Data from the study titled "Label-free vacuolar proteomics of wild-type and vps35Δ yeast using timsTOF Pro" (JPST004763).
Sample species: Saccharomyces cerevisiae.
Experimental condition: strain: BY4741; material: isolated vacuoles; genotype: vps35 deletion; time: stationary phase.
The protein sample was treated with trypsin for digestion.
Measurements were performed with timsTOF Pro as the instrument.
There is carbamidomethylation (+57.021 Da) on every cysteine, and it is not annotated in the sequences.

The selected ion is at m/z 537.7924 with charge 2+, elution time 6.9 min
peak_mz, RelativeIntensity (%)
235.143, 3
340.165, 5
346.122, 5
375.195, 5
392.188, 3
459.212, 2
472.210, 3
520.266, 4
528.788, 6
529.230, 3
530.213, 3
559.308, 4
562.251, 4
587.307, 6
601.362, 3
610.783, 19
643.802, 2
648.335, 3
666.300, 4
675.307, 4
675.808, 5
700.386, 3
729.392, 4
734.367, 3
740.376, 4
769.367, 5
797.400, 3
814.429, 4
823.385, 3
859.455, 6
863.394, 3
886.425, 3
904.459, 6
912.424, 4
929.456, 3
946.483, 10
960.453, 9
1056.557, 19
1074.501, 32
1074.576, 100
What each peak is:
y(3) +NNK 375.195
y(5) +II 601.362
y(7) +EE 859.455
y(8) +S 946.483
b(5) 587.307
b(6) +I 700.386
b(7) +N 814.429
y(8)-NH3 929.456
b(7)-NH3 797.400
a(5) 559.308
p-H2O 2+ 528.788
p 1074.576
ID: KSEEIINNK
Match confidence: 99%
Competing matches: none in contention
PTMs: none; Calculated monoisotopic mass: 1073.5717 Da; Matched intensity: 48%; Bonds covered: 6 of 8; From protein: Nucleoporin NUP53 (NUP53, Q03790); Protein's organism: Saccharomyces cerevisiae